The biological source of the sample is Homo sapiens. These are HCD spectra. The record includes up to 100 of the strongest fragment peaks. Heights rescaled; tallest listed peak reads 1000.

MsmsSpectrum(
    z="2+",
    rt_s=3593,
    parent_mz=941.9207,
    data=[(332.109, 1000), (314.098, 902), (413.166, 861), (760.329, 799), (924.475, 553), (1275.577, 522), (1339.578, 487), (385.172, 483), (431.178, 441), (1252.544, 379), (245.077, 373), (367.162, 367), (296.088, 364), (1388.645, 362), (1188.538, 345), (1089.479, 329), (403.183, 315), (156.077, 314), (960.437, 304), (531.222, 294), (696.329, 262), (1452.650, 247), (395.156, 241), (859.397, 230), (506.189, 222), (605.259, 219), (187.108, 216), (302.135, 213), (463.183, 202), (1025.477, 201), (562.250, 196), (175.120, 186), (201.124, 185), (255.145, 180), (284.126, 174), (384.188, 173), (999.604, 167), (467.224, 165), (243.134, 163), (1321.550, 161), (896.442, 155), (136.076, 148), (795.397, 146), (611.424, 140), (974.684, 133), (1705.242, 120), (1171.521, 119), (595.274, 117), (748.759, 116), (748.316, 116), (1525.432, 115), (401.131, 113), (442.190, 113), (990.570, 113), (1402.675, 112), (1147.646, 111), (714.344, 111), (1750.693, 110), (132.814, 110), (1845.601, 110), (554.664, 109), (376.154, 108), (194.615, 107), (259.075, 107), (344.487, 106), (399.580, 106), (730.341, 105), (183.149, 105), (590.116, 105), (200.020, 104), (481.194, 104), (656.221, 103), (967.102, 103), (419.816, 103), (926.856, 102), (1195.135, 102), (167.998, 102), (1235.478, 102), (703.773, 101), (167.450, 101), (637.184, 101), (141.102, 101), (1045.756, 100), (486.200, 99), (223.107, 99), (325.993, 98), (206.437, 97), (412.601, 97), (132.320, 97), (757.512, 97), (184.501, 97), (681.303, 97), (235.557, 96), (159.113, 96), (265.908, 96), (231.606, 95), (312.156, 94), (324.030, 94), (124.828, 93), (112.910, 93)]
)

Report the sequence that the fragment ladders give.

For the precursor at m/z 941.9207 in charge state 2+, the neutral mass is 1881.827 Da.

y ions in order from the C-terminus, measured from water plus a proton (19.018):
y1 156.077: +137.059 = H
y2 255.145: +99.068 = V
y3 384.188: +129.043 = E
y4 531.222: +147.034 = M(+15.99)
y6 760.329: +229.107 = a gap that fits Q + T (order open)
y7 859.397: +99.068 = V
y8 960.437: +101.040 = T
y9 1089.479: +129.042 = E
y10 1252.544: +163.065 = Y
y11 1339.578: +87.034 = S
y12 1452.650: +113.072 = L/I
What remains between the final y ion and the whole peptide (MH+)? 430.18 = a gap (residues unknown)

Starting from a proton (1.007), the b series reads from the N-terminus:
b2 245.077: +244.070 = a gap that fits D + E, or M(+15.99) + P (order open)
b3 332.109: +87.032 = S
b4 431.178: +99.069 = V

Reading, N- to C-terminus: {244.070}SVLSYETV{229.107}M(+15.99)EVH (unresolved stretches are given as masses). Read L as L or I.

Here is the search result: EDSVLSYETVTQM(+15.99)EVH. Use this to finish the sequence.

ED weighs 244.070, for the gap of 244.070.
TQ weighs 229.106, for the gap of 229.107.
The whole peptide comes to 1881.830 Da, against 1881.827 measured.

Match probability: 0.99
Peak assignments:
136.076 → Y immonium
156.077 → y1
245.077 → b2
255.145 → y2
284.126 → internal DSV-H2O
302.135 → internal DSV
314.098 → b3-H2O
332.109 → b3
376.154 → internal M(+15.99)EV
384.188 → y3
403.183 → a4
413.166 → b4-H2O
431.178 → b4
467.224 → y4-CH4SO
481.194 → internal SYET
506.189 → internal TQM(+15.99)E
531.222 → y4
696.329 → y6-CH4SO
760.329 → y6
795.397 → y7-CH4SO
859.397 → y7
896.442 → y8-CH4SO
960.437 → y8
1089.479 → y9
1252.544 → y10
1275.577 → y11-CH4SO
1321.550 → y11-H2O
1339.578 → y11
1452.650 → y12